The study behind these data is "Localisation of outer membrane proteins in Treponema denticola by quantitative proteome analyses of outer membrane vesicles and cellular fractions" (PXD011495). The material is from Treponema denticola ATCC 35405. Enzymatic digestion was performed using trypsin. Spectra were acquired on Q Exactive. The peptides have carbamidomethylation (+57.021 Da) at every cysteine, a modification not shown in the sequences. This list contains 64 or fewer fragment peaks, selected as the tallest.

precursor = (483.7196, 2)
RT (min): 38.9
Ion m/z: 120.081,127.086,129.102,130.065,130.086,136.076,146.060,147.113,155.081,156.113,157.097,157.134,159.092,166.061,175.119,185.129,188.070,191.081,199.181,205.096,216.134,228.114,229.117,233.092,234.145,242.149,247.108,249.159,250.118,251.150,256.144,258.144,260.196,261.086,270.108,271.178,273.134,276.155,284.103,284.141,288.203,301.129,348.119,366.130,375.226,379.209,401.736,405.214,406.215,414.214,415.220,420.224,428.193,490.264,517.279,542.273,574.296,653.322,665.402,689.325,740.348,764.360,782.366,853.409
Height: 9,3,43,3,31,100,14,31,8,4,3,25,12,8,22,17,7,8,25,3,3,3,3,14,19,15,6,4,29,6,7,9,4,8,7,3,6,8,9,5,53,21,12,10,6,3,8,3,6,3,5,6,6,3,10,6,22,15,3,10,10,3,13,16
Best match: NYDGPWSK - high, 99%
Chemical formula: C44H59N11O14; Theoretical neutral mass: 965.4243 Da; Mass error: +0.4 ppm; Matched intensity: 42%; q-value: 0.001; From protein: Lipoprotein, putative (TDE_0015, Q73RS0); Position in protein: 69-76; Neutral mass: 965.425 Da
Identified fragments: 136.076 [imm Y] | 129.102 [y_1-H2O] | 147.113 [y_1] | 130.086 [y_1-NH3] | 250.118 [a_2] | 574.296 [y_5] | 234.145 [y_2] | 159.092 [imm W] | 517.279 [y_4] | 689.325 [y_6] | 261.086 [b_2-NH3] | 270.108 [int. DGP] | 420.224 [y_3] | 428.193 [int. GPWS] | 216.134 [y_2-H2O]